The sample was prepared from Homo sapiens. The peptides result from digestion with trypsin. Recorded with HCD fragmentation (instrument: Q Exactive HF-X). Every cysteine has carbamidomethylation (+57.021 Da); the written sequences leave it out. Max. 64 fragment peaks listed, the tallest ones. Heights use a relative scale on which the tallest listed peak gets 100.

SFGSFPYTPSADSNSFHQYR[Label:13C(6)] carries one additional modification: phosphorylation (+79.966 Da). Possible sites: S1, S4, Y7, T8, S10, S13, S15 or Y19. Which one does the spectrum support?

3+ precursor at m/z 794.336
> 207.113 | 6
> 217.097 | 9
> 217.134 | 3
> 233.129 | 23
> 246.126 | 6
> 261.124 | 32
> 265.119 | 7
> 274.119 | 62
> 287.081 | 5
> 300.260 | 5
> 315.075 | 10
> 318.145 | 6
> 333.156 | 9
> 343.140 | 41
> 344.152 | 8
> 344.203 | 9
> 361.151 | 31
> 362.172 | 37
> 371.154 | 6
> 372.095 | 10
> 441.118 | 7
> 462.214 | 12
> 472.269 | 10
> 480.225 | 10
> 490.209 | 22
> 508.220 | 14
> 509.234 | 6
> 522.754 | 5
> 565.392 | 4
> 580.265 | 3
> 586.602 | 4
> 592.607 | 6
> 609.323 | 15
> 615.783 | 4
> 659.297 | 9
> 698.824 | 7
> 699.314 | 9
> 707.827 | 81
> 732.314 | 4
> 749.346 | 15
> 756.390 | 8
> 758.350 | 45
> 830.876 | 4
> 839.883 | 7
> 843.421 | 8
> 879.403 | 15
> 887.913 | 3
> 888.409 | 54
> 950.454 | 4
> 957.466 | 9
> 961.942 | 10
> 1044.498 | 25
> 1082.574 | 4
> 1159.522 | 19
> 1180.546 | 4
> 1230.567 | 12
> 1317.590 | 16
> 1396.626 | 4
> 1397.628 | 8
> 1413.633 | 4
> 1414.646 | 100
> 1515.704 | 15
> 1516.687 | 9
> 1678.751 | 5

It sits on S1: S[Phospho]FGSFPYTPSADSNSFHQYR[Label:13C(6)]. With the modification on S1 there is a fit to b2 at 315.075 and b3 at 372.095; with it on S4 there is not. For b2 at 315.075, y15(2+) at 888.409 and y16(2+) at 961.942, S1 gives a match and placement on Y7 gives none. Putting the modification on S1 matches y13(2+) at 758.350, y15(2+) at 888.409 and y13 at 1515.704; putting it on T8 does not.

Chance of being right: 0.99
What each peak is:
b2-H3PO4 217.097
internal PY-CO 233.129
internal PY 261.124
internal YT 265.119
b3-H3PO4 274.119
a2 287.081
b2 315.075
y2 344.203
b4-H3PO4 361.151
internal PYT 362.172
internal PSAD 371.154
b3 372.095
b4-H2O 441.118
b5-H3PO4 508.220
y8(2+) 522.754
y9(2+) 580.265
y4 609.323
y10(2+) 615.783
y11(2+) 659.297
y12-H2O(2+) 698.824
y12-NH3(2+) 699.314
y12(2+) 707.827
y13-H2O(2+) 749.346
y5 756.390
y13(2+) 758.350
y14-H2O(2+) 830.876
y14(2+) 839.883
y6 843.421
y15-H2O(2+) 879.403
y15(2+) 888.409
y7 957.466
y16(2+) 961.942
y8 1044.498
y9 1159.522
y10 1230.567
y11 1317.590
y12-H2O 1396.626
y12-NH3 1397.628
y12 1414.646
y13 1515.704
y14 1678.751